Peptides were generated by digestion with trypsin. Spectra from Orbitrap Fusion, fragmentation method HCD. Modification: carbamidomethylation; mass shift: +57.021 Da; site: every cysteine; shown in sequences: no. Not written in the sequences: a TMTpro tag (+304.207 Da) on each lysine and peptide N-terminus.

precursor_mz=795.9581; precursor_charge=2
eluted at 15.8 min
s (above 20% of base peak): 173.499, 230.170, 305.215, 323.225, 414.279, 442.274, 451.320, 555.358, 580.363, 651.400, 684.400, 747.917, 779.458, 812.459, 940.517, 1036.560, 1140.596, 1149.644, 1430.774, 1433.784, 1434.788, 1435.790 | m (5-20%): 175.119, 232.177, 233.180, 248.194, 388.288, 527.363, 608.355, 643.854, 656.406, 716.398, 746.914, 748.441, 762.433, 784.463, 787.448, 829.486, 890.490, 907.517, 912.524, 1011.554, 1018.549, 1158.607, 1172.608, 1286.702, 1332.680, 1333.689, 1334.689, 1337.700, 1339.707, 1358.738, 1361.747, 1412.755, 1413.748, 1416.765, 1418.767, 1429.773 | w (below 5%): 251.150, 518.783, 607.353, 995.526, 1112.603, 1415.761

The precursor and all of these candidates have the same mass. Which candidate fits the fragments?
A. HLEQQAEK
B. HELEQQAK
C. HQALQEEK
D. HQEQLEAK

A, i.e. HLEQQAEK.

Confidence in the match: confident
Peaks accounted for:
- 451.320: y1
- 580.363: y2
- 651.400: y3
- 779.458: y4
- 907.517: y5
- 1036.560: y6
- 518.783: y6++
- 1149.644: y7
- 442.274: b1
- 555.358: b2
- 684.400: b3
- 812.459: b4
- 940.517: b5
- 1011.554: b6
- 1140.596: b7
- 762.433: y4-NH3
- 890.490: y5-NH3
- 1018.549: y6-H2O
- 414.279: a1
- 527.363: a2
- 656.406: a3
- 784.463: a4
- 912.524: a5
- 1112.603: a7
- 787.448: p-NH3++
- 305.215: tag ion